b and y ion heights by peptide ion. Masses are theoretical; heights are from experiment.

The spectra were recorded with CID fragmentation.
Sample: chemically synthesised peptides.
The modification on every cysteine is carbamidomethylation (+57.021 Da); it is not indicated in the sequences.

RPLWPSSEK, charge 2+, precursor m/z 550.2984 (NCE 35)
225.613 = 20 y(4) 2+ | 254.161 = 1499 b(2) | 274.140 = 54 y(5) 2+ | 276.155 = 685 y(2) | 277.166 = 105 b(4) 2+ | 325.692 = 241 b(5) 2+ |
363.187 = 1859 y(3) | 367.179 = 1932 y(6) 2+ | 367.245 = 1932 b(3) | 369.208 = 176 b(6) 2+ | 412.724 = 87 b(7) 2+ | 450.219 = 1076 y(4) |
472.248 = 502 y(8) 2+ | 477.246 = 141 b(8) 2+ | 547.272 = 8 y(5) | 553.325 = 785 b(4) | 650.377 = 724 b(5) | 733.352 = 1796 y(6) |
737.409 = 2847 b(6) | 824.441 = 3430 b(7) | 846.436 = 1252 y(7) | 943.488 = 3633 y(8) | 953.484 = 10000 b(8)

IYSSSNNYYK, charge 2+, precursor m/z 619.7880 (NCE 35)
277.155 = 1812 b(2) | 310.176 = 271 y(2) | 364.187 = 458 b(3) | 394.682 = 15 y(6) 2+ | 438.198 = 6 y(7) 2+ | 451.219 = 39 b(4) |
473.239 = 511 y(3) | 481.714 = 221 y(8) 2+ | 538.251 = 71 b(5) | 563.246 = 581 y(9) 2+ | 587.282 = 150 y(4) | 652.294 = 44 b(6) |
701.325 = 366 y(5) | 766.337 = 52 b(7) | 788.357 = 750 y(6) | 875.389 = 1293 y(7) | 929.400 = 156 b(8) | 962.421 = 10000 y(8) |
1092.463 = 203 b(9) | 1125.485 = 457 y(9)

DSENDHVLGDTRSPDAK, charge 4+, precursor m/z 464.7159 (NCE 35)
147.113 = 72 y(1) | 167.092 = 34 y(3) 2+ | 203.066 = 734 b(2) | 218.150 = 2456 y(2) | 225.126 = 24 y(6) 3+ | 259.134 = 18 y(5) 2+ |
297.151 = 79 y(8) 3+ | 316.158 = 47 y(9) 3+ | 332.109 = 154 b(3) | 333.177 = 47 y(3) | 337.185 = 41 y(6) 2+ | 353.852 = 144 y(10) 3+ |
386.875 = 102 y(11) 3+ | 387.709 = 10000 y(7) 2+ | 399.157 = 179 b(7) 2+ | 430.230 = 75 y(4) | 432.562 = 1026 y(12) 3+ | 445.222 = 519 y(8) 2+ |
446.152 = 184 b(4) | 447.201 = 995 b(12) 3+ | 470.904 = 339 y(13) 3+ | 473.733 = 1337 y(9) 2+ | 476.211 = 64 b(13) 3+ | 484.209 = 221 b(9) 2+ |
517.262 = 69 y(5) | 530.275 = 945 y(10) 2+ | 541.723 = 2756 b(10) 2+ | 546.905 = 4207 b(15) 3+ | 561.179 = 89 b(5) | 570.584 = 52 b(16) 3+ |
579.809 = 319 y(11) 2+ | 580.943 = 324 y(16) 3+ | 592.247 = 79 b(11) 2+ | 648.339 = 133 y(12) 2+ | 670.297 = 72 b(12) 2+ | 673.363 = 48 y(6) |
698.238 = 67 b(6) | 705.852 = 74 y(13) 2+ | 713.813 = 46 b(13) 2+ | 762.340 = 159 b(14) 2+ | 774.410 = 36 y(7) | 797.306 = 92 b(7) |
819.853 = 8 b(15) 2+ | 827.395 = 11 y(15) 2+ | 910.390 = 33 b(8) | 946.459 = 4 y(9) | 967.412 = 13 b(9) | 1082.438 = 7 b(10)

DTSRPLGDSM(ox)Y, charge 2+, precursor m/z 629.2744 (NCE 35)
182.081 = 307 y(1) | 217.082 = 757 b(2) | 279.138 = 24 b(5) 2+ | 304.114 = 160 b(3) | 329.117 = 721 y(2) | 416.149 = 1218 y(3) |
421.704 = 619 b(8) 2+ | 460.215 = 3210 b(4) | 465.220 = 757 b(9) 2+ | 477.721 = 83 y(8) 2+ | 521.237 = 1343 y(9) 2+ | 531.176 = 688 y(4) |
538.737 = 10000 b(10) 2+ | 557.268 = 376 b(5) | 571.761 = 283 y(10) 2+ | 588.197 = 3892 y(5) | 670.352 = 2783 b(6) | 701.281 = 107 y(6) |
727.373 = 670 b(7) | 798.334 = 3132 y(7) | 842.400 = 2277 b(8) | 929.432 = 1182 b(9) | 954.435 = 424 y(8) | 1041.467 = 520 y(9) |
1076.468 = 1396 b(10)

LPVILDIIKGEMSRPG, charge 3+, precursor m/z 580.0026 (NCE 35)
165.100 = 15 y(3) 2+ | 173.092 = 81 y(2) | 211.144 = 503 b(2) | 274.136 = 28 y(5) 2+ | 310.213 = 720 b(3) | 329.193 = 65 y(3) |
338.658 = 31 y(6) 2+ | 367.169 = 51 y(7) 2+ | 416.225 = 337 y(4) | 423.297 = 768 b(4) | 431.216 = 782 y(8) 2+ | 487.758 = 649 y(9) 2+ |
503.339 = 149 b(9) 2+ | 531.850 = 328 b(10) 2+ | 536.381 = 1064 b(5) | 544.300 = 1448 y(10) 2+ | 547.266 = 744 y(5) | 596.371 = 171 b(11) 2+ |
601.814 = 1301 y(11) 2+ | 651.408 = 667 b(6) | 658.356 = 2664 y(12) 2+ | 676.308 = 247 y(6) | 705.407 = 171 b(13) 2+ | 714.898 = 6008 y(13) 2+ |
733.330 = 1730 y(7) | 764.432 = 10000 y(14) 2+ | 764.492 = 10000 b(7) | 783.458 = 552 b(14) 2+ | 812.958 = 3416 y(15) 2+ | 861.425 = 323 y(8) |
877.576 = 441 b(8) | 974.509 = 51 y(9) | 1005.671 = 49 b(9) | 1087.593 = 23 y(10) | 1191.735 = 37 b(11) | 1202.620 = 31 y(11)

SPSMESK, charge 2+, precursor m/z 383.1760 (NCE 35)
147.113 = 957 y(1) | 185.092 = 5132 b(2) | 234.145 = 4209 y(2) | 247.618 = 126 y(4) 2+ | 272.124 = 418 b(3) | 291.134 = 646 y(5) 2+ |
339.660 = 8726 y(6) 2+ | 363.187 = 905 y(3) | 403.165 = 218 b(4) | 494.228 = 1132 y(4) | 532.207 = 2996 b(5) | 581.260 = 10000 y(5) |
619.239 = 604 b(6) | 678.313 = 850 y(6)